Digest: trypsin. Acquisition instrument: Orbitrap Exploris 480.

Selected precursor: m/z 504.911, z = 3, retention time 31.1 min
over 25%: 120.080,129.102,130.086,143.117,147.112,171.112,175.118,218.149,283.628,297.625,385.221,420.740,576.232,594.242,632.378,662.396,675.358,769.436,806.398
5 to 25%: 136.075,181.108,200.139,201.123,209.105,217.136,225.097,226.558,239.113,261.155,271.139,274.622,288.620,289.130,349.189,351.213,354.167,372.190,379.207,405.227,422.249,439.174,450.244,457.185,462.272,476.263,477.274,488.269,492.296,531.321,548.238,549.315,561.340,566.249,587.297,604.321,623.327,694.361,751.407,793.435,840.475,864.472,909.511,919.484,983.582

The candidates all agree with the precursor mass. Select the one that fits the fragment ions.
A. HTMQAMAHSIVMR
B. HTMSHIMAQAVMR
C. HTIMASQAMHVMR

It is B, HTMSHIMAQAVMR. The number of matched b and y ions is 3 for A, 12 for B and 3 for C.

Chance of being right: 99%
What each peak is:
ion	m/z
y1	175.118
y3	405.227
y4	476.263
y5	604.321
y6	675.358
y7	806.398
y8	919.484
b2	239.113
b4	457.185
b5	594.242
b5²⁺	297.625
b6²⁺	354.167
y2-NH3	289.130
y5-NH3	587.297
b4-H2O	439.174
b5-H2O	576.232
b5-H2O²⁺	288.620
a5	566.249
AQA internal	271.139
Further peaks fit a co-eluting peptide: GLAHAVLMAK (2+, m/z 505.79): y1 147.112, b2 171.112, y2 218.149, y3 349.189, b4 379.207, b5 450.244, y4 462.272, b6 549.315, y5 561.340, y6 632.378, b7 662.396, y7 769.436, b8 793.435, y8 840.475, b9 864.472